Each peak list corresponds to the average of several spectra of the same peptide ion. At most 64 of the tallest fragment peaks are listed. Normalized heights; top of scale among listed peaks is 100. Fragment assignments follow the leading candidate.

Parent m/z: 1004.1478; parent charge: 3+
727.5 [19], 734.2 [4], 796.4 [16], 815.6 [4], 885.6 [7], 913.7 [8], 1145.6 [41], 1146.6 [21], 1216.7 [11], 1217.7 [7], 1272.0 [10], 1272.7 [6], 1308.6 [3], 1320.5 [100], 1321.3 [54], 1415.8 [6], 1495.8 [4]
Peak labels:
727.5: y7+
885.6: y9+
1145.6: y11+
1216.7: y12+
1415.8: y14+
1272.0: y25++
1320.5: y26++
796.4: y8-H2O+
1308.6: b27-H2O++
913.7: y18-H2O++ or y27+++
1146.6: y11+ 13C
1217.7: y12+ 13C
Best hit: NASVPPDQSSPSPPPHAQAPYASPPGVDSR
How sure: 60%

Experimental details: Sample from Zea mays. The peptide ions were fragmented by HCD. Low-resolution MS/MS; allow 0.5 m/z on fragment masses.